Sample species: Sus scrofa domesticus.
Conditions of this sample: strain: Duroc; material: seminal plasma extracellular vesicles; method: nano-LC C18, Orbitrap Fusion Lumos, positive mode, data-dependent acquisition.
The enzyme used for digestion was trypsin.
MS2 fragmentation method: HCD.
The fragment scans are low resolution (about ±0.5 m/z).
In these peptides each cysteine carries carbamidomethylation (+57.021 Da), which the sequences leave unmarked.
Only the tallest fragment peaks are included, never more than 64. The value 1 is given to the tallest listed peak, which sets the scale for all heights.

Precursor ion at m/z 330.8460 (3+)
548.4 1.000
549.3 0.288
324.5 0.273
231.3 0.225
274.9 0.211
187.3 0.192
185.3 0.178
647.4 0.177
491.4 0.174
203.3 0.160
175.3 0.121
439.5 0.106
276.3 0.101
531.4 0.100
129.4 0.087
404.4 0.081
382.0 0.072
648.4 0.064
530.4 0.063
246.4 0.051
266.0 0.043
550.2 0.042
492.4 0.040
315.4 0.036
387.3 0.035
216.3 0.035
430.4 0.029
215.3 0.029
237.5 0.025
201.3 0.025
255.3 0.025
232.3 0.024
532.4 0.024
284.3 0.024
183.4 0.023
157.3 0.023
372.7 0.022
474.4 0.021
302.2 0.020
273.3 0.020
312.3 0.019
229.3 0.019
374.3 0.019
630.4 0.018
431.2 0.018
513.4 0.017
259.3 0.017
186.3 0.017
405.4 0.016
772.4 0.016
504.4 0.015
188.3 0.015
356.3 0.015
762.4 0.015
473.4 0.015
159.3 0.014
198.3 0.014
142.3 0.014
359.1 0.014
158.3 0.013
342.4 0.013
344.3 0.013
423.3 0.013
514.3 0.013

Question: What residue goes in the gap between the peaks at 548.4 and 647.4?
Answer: The match is valine (V): gap 99.0, residue mass 99.1.

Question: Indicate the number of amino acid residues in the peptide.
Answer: Number of residues: 9.

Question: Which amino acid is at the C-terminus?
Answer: Arginine (R)

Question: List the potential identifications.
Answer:
  IDDVGSKTR, confident, 99%

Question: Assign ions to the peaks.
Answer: 175.3 [y1] | 201.3 [a2] | 246.4 [y4++] | 274.9 [y5++] | 276.3 [y2] | 315.4 [y6-H2O++] | 324.5 [y6++] | 382.0 [y7++] | 404.4 [y3] | 405.4 [y3 isotope] | 430.4 [y8-H2O++] | 439.5 [y8++] | 474.4 [y4-NH3] | 491.4 [y4] | 492.4 [y4 isotope] | 530.4 [y5-H2O] | 531.4 [y5-NH3] | 532.4 [y5-NH3 isotope] | 548.4 [y5] | 549.3 [y5 isotope] | 647.4 [y6] | 648.4 [y6 isotope]

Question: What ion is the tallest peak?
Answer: The identity of the m/z 548.4 peak is y5: the last 5 residues (GSKTR), charge 1+.